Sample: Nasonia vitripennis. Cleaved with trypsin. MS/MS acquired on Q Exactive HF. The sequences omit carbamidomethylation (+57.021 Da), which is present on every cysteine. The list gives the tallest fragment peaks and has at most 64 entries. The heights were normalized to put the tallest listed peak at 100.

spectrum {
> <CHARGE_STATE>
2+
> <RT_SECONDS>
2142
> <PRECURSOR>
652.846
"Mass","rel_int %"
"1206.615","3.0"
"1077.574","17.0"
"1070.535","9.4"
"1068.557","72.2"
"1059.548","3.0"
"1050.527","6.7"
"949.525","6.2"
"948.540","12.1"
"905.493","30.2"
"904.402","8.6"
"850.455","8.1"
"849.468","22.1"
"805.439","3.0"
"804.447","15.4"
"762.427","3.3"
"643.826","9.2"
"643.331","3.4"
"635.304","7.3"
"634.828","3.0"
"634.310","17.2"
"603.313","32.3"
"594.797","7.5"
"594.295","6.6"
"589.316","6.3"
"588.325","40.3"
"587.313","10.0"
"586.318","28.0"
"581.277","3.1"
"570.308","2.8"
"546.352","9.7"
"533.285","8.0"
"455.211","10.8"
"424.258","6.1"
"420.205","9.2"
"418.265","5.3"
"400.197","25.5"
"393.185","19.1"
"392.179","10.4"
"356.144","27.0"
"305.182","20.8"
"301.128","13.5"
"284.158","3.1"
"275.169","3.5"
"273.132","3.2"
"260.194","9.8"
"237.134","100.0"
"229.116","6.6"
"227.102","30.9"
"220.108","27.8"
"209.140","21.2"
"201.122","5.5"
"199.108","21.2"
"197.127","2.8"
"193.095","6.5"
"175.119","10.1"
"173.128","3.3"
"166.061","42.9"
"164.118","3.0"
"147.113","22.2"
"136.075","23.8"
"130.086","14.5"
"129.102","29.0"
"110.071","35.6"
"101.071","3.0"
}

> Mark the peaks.
147.11 -> y1 +K; 305.18 -> y3 +GT; 420.21 -> y4 +D; 804.45 -> y8; 905.49 -> y9 +T; 1068.56 -> y10 +Y; 603.31 -> y11(2+) +H; 237.13 -> b2 +VH; 400.20 -> b3 +Y; 129.10 -> y1-18; 130.09 -> y1-17; 594.80 -> y11-17(2+); 209.14 -> a2; 201.12 -> internal-LD-28; 229.12 -> internal-LD; 273.13 -> internal-HY-28; 301.13 -> internal-HY; 110.07 -> imm H; 136.08 -> imm Y

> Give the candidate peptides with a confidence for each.
1. VHYTGTLLDGTK (almost certain, 99%)